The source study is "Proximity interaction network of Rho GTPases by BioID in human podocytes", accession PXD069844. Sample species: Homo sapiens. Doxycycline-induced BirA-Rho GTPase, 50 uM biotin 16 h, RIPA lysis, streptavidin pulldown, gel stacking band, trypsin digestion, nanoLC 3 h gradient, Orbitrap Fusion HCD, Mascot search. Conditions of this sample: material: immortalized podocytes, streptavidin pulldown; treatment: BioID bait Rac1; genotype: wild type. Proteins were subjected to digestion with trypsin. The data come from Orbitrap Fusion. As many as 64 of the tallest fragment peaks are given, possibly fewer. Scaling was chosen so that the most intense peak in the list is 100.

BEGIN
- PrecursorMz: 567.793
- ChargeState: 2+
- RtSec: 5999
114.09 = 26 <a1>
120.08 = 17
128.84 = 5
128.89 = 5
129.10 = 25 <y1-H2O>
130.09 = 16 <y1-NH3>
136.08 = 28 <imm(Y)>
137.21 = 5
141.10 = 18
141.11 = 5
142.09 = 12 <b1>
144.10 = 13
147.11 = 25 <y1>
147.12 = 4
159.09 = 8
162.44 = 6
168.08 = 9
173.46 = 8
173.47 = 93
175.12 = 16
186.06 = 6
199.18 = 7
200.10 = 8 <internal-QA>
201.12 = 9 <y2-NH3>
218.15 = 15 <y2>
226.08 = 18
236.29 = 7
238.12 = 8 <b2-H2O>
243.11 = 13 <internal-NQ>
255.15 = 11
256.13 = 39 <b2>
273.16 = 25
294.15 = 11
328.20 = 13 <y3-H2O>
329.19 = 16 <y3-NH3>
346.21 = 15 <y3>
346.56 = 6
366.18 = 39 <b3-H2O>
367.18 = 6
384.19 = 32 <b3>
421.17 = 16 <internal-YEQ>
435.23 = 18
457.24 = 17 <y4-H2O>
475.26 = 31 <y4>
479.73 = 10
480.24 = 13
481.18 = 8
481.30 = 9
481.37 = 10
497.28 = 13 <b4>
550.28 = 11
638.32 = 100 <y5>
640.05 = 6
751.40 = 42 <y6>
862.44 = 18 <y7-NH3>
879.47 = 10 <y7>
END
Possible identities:
1. [Formyl]-INQLYEQAK 90%
Modifications: formylation on the N-terminus
Formula: C50H79N13O17
Calculated monoisotopic mass: 1133.5717 Da
Cleavages seen: 8 of 8
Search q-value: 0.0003
Source protein: Fermitin family homolog 2 (FERMT2, Q96AC1)
Taxon: Homo sapiens
Neutral mass: 1133.571 Da
Stretches of unproven order: none